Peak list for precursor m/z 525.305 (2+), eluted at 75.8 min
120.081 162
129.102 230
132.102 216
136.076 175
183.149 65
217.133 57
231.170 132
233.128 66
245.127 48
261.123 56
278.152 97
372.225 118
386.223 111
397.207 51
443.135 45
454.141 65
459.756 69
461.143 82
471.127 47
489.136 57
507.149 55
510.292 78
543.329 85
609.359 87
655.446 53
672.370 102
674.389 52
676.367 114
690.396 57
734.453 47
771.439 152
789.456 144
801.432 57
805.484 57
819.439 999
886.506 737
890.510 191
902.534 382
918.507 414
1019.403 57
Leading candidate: FPAKFVEVL
Match probability: 99%
Competing matches: none found
Chemical formula: C53H80N10O12; Bonds covered: 5 of 8; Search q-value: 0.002; From protein: Small G protein signaling modulator 3 (SGSM3, Q96HU1); Location: 529-537; Taxon: Homo sapiens; Stretches of unproven order: A3-V6
Fragment assignments: 819.439 -> b7, 918.507 -> b8, 902.534 -> y8, 132.102 -> y1, 890.510 -> a8, 120.081 -> imm(F), 231.170 -> y2, 672.370 -> int. PAKFVE, 543.329 -> int. PAKFV, 459.756 -> b8++, 690.396 -> b6, 805.484 -> y7, 217.133 -> a2, 801.432 -> b7-H2O, 245.127 -> b2

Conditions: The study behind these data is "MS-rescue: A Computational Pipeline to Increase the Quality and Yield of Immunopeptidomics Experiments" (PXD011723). Organism: Homo sapiens. Immunopeptidomics of the Jurkat T-cell leukemia line, in which HLA class I peptides were isolated after cell lysis with different detergents at concentrations above or below their critical micelle concentration. The data serve to test a computational pipeline that refines peptide-spectrum assignment using the HLA allele binding specificities of the cell line. No digest: the peptides were measured without adding a protease. For these measurements the instrument was Orbitrap Fusion Lumos.